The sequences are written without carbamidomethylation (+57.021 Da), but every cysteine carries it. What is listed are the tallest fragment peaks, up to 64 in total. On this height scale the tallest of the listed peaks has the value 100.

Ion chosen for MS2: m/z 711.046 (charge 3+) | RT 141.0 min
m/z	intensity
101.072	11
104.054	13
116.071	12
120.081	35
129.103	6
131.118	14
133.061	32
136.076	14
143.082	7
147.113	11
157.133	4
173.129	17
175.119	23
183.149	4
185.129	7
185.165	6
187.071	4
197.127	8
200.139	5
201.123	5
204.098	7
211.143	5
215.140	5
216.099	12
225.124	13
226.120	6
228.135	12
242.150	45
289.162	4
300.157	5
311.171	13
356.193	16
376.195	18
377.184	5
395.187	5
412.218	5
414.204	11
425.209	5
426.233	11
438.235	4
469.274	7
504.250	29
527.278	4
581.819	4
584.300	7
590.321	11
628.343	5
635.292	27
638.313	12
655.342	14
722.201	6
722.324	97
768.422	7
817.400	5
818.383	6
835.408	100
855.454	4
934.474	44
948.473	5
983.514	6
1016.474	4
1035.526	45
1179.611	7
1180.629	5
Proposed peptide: LQNLDALTNLTVLSMQSNR
Chance of being right: 99%
Mods: none
Elemental formula: C89H155N27O31S
Explained intensity: 70%
Backbone bonds with an ion: 16 of 18
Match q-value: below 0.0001
Precursor neutral mass: 2130.116 Da
Ion assignments:
101.072	11	imm. Q
104.054	13	imm. M
116.071	12	unassigned
120.081	35	unassigned
129.103	6	unassigned
131.118	14	unassigned
133.061	32	unassigned
136.076	14	unassigned
143.082	7	unassigned
147.113	11	unassigned
157.133	4	int. AL-28
173.129	17	int. TV-28
175.119	23	y1
183.149	4	unassigned
185.129	7	int. AL
185.165	6	unassigned
187.071	4	int. DA
197.127	8	int. LT-18
200.139	5	int. NL-28
201.123	5	int. TV
204.098	7	unassigned
211.143	5	unassigned
215.140	5	int. LT
216.099	12	int. TN
225.124	13	b2-17
226.120	6	unassigned
228.135	12	int. NL
242.150	45	b2
289.162	4	y2
300.157	5	int. LDA
311.171	13	unassigned
356.193	16	b3
376.195	18	y3
377.184	5	unassigned
395.187	5	unassigned
412.218	5	unassigned
414.204	11	unassigned
425.209	5	unassigned
426.233	11	unassigned
438.235	4	unassigned
469.274	7	b4
504.250	29	y4
527.278	4	unassigned
581.819	4	unassigned
584.300	7	b5
590.321	11	unassigned
628.343	5	unassigned
635.292	27	y5
638.313	12	b6-17
655.342	14	b6
722.201	6	unassigned
722.324	97	y6
768.422	7	b7
817.400	5	y7-18
818.383	6	y7-17
835.408	100	y7
855.454	4	unassigned
934.474	44	y8
948.473	5	unassigned
983.514	6	b9
1016.474	4	unassigned
1035.526	45	y9
1179.611	7	unassigned
1180.629	5	b11-17

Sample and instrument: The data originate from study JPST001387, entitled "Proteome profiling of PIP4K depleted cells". The specimen is from Homo sapiens. Sample conditions: strain: U2OS; material: cells. The peptides come from proteins digested with trypsin. Acquired on Q Exactive.